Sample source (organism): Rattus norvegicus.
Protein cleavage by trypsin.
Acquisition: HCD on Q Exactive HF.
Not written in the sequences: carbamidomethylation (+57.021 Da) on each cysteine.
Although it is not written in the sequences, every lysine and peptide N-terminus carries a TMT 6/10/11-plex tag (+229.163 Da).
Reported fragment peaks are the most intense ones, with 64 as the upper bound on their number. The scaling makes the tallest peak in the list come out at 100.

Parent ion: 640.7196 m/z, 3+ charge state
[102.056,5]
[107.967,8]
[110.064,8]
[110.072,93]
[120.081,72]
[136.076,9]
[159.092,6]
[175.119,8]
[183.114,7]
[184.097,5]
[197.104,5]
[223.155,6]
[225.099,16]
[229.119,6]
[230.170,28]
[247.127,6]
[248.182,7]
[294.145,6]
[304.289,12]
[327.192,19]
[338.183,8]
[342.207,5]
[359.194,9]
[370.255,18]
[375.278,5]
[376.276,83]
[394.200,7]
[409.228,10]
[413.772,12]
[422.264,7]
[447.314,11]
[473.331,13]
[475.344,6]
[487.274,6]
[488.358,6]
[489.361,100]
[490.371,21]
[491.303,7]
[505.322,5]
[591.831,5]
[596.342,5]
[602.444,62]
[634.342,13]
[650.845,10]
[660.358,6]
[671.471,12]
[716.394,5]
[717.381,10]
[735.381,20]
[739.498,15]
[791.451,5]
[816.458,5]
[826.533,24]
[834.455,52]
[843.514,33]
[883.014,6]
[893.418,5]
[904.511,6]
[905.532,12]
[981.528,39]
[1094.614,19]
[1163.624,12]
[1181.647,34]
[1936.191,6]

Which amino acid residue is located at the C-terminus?
Lysine, written K.

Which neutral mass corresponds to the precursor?
1919.137 Da; that is (m/z − 1.00728) times 3.

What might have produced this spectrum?
EQFTVFLSHLLK
Confidence in the match: 0.99
Next best: none found

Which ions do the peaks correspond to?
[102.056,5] E immonium
[107.967,8] unassigned
[110.064,8] unassigned
[110.072,93] H immonium
[120.081,72] F immonium
[136.076,9] unassigned
[159.092,6] unassigned
[175.119,8] unassigned
[183.114,7] unassigned
[184.097,5] unassigned
[197.104,5] internal SH-CO
[223.155,6] unassigned
[225.099,16] internal SH
[229.119,6] unassigned
[230.170,28] cleaved tag
[247.127,6] unassigned
[248.182,7] unassigned
[294.145,6] unassigned
[304.289,12] unassigned
[327.192,19] unassigned
[338.183,8] internal LSH
[342.207,5] unassigned
[359.194,9] unassigned
[370.255,18] y4^2
[375.278,5] unassigned
[376.276,83] y1
[394.200,7] unassigned
[409.228,10] unassigned
[413.772,12] y5^2
[422.264,7] unassigned
[447.314,11] unassigned
[473.331,13] unassigned
[475.344,6] unassigned
[487.274,6] b2
[488.358,6] unassigned
[489.361,100] y2
[490.371,21] unassigned
[491.303,7] unassigned
[505.322,5] unassigned
[591.831,5] unassigned
[596.342,5] unassigned
[602.444,62] y3
[634.342,13] b3
[650.845,10] b9-H2O^2
[660.358,6] unassigned
[671.471,12] unassigned
[716.394,5] b10^2
[717.381,10] b4-H2O
[735.381,20] b4
[739.498,15] y4
[791.451,5] unassigned
[816.458,5] b5-H2O
[826.533,24] y5
[834.455,52] b5
[843.514,33] unassigned
[883.014,6] unassigned
[893.418,5] unassigned
[904.511,6] unassigned
[905.532,12] unassigned
[981.528,39] b6
[1094.614,19] b7
[1163.624,12] b8-H2O
[1181.647,34] b8
[1936.191,6] unassigned

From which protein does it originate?
MTOR-associated protein MEAK7 (Meak7, A0ABK0LQB5), residues 87 to 98.

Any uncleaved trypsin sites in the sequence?
Zero missed sites.

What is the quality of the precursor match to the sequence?
Taking 640.7168 as the calculated m/z, the error equals +4.3 ppm.